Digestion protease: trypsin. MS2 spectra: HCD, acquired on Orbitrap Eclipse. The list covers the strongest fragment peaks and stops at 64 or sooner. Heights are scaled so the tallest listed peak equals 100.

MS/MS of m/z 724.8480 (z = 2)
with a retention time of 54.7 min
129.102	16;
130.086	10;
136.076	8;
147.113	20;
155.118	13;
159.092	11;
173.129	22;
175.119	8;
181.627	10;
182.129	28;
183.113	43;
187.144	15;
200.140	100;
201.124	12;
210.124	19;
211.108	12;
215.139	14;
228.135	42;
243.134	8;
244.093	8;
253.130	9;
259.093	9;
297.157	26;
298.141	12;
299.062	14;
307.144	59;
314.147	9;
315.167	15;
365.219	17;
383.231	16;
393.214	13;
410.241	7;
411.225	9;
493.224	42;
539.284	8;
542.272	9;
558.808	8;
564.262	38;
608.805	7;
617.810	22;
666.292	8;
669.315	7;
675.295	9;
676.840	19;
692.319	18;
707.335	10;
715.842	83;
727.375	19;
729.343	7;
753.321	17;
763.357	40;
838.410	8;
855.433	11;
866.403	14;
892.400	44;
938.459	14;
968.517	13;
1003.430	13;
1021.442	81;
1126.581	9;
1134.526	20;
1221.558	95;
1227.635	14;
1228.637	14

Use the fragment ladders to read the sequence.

With m/z 724.8480 and charge 2+, the precursor has a neutral mass of 1447.681 Da.

Start at 19.018 (water plus a proton) and follow the y series from the C-terminus:
y1 147.113: +128.095 = K
y2 307.144: +160.031 = C(+57.02)
y3 493.224: +186.080 = W
y4 564.262: +71.038 = A
y5 692.319: +128.057 = Q
y6 763.357: +71.038 = A
y7 892.400: +129.043 = E
y8 1021.442: +129.042 = E
y9 1134.526: +113.084 = L/I
y10 1221.558: +87.032 = S
Final y -> MH+: 227.13 = a gap that fits A + R, or L/I + N, or Q + V (order open)

The b series is read from the N-terminus and starts from a proton (1.007):
b2 228.135: +227.128 = a gap that fits A + R, or L/I + N, or Q + V (order open)
b3 315.167: +87.032 = S

Sequence with mass gaps: [227.128]SLEEAQAWC[Carbamidomethyl]K. Each L may be isoleucine.

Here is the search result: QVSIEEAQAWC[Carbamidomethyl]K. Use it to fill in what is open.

Gap 227.128 -> QV (227.127)
Peptide mass: 1447.677 Da (calculated).

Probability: 0.99
Marked peaks: y1+ 147.113, y2+ 307.144, y3+ 493.224, y4+ 564.262, y5+ 692.319, y6+ 763.357, y7+ 892.400, y8+ 1021.442, y9+ 1134.526, y10+ 1221.558, b2+ 228.135, b3+ 315.167, y1-H2O+ 129.102, y1-NH3+ 130.086, y5-NH3+ 675.295, y8-H2O+ 1003.430, b2-H2O+ 210.124, b2-NH3+ 211.108, b3-H2O+ 297.157, b3-NH3+ 298.141, b4-H2O+ 410.241, b4-NH3+ 411.225, b5-H2O+ 539.284, b6-NH3+ 669.315, b9-H2O+ 938.459, a2+ 200.140, p-H2O++ 715.842, SI-CO internal 173.129, SI-H2O internal 183.113, SI internal 201.124, IE-CO internal 215.139, IE internal 243.134, EE internal 259.093, immonium W 159.092